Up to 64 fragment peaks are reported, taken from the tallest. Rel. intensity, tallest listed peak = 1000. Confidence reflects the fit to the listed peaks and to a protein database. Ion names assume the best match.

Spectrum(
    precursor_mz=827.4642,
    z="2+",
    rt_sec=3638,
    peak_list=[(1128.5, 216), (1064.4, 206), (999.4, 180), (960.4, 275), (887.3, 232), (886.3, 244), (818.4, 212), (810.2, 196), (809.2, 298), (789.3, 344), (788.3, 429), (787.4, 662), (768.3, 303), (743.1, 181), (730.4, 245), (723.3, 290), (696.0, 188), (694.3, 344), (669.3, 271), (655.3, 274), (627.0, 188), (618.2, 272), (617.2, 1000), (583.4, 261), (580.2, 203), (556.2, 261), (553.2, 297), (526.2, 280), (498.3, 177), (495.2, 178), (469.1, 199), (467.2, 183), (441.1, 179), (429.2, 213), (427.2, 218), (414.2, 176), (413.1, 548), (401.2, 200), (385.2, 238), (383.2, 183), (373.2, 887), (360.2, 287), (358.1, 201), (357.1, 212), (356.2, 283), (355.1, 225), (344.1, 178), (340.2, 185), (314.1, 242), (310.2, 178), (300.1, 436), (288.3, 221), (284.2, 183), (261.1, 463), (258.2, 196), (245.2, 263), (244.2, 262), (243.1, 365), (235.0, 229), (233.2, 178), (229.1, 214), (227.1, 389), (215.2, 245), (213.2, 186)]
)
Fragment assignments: {"y3": 373.2, "y5": 617.2, "y6": 730.4, "y7": 787.4, "y8": 886.3, "y9": 999.4, "y10": 1128.5, "b3": 300.1, "b4": 413.1, "b5": 526.2, "b6": 655.3, "b7": 768.3, "y3-H2O": 355.1, "a4": 385.2, "a5": 498.3, "p-H2O^2": 818.4, "b4 isotope": 414.2, "y5 isotope": 618.2, "y7 isotope": 788.3}
Top candidate: AVELLELVGIPM[+15.9949]PEK
Est. probability: 99%
Modified residues: oxidation on M12
Matched intensity: 39%
Backbone bonds with an ion: 9 of 14
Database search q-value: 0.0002
Protein's organism: Bacillus subtilis
Measured neutral mass: 1652.914 Da
Order not shown by the fragments: A1-E3, P11-M12, P13-K15

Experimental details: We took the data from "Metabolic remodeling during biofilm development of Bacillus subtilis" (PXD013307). Source organism: Bacillus subtilis subsp. subtilis NCIB 3610 = ATCC 6051 = DSM 10. Conditions of this sample: strain: NCIB 3610; material: pellicle biofilm cells; time: 28 h. The protease used was trypsin. The fragmentation method was HCD. Low-resolution MS/MS; allow 0.5 m/z on fragment masses.